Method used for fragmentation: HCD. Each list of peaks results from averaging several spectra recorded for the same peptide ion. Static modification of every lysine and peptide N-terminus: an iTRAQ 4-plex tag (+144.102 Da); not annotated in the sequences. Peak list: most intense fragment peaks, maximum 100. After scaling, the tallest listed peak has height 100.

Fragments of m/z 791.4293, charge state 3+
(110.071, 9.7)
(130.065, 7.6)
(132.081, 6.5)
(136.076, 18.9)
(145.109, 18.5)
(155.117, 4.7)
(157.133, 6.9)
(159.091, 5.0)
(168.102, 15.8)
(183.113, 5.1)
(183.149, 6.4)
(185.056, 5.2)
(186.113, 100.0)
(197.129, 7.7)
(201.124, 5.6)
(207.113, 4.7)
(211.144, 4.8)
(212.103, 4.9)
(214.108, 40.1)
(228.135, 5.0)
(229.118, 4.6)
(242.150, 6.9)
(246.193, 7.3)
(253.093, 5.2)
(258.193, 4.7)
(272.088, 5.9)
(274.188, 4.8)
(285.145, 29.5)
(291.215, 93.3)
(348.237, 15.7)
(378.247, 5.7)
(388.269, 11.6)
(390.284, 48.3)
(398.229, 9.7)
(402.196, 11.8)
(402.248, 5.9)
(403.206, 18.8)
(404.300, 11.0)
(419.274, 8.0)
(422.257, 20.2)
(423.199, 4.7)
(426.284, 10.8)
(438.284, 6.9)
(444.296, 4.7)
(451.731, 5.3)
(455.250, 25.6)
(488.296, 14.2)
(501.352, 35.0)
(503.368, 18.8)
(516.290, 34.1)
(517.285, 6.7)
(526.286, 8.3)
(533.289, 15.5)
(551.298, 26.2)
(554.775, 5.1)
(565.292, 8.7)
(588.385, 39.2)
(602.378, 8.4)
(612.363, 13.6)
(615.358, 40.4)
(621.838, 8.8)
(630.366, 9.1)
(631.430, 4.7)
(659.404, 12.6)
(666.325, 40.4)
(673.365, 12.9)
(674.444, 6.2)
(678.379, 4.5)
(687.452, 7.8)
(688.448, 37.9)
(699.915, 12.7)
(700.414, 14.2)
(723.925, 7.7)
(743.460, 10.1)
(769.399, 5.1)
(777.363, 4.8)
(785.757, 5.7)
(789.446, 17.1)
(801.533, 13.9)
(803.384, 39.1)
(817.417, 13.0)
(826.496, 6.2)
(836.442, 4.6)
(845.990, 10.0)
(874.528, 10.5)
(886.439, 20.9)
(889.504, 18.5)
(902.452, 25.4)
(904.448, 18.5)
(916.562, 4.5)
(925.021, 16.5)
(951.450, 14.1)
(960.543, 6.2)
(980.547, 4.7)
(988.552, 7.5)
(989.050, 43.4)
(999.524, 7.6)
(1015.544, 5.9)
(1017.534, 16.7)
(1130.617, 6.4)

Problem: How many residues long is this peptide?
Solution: Number of residues: 19.

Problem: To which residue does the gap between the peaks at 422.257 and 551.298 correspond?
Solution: The observed gap, 129.041, agrees with the residue mass of glutamate (E), 129.043.

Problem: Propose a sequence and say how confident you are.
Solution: SGNLVSDSLIINIVHDEMK
Reliability: 99%

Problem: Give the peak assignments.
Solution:
110.07 H immonium
145.11 whole tag
274.19 y1-NH3
291.22 y1
402.20 y5++
403.21 b3
422.26 y2
451.73 y6++
488.30 a4
516.29 b4
517.29 b4 isotope
533.29 y3-H2O
551.30 y3
565.29 y8++
615.36 b5
621.84 y9++
666.33 y4
678.38 y10++
785.76 prec-NH3+++
803.38 y5
817.42 b7
886.44 b8-H2O
902.45 y6
904.45 b8
999.52 b9-H2O
1015.54 y7
1017.53 b9
1130.62 b10

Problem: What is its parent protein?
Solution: GTP:AMP phosphotransferase (GAK, Q8I1T1), residues 55 to 73.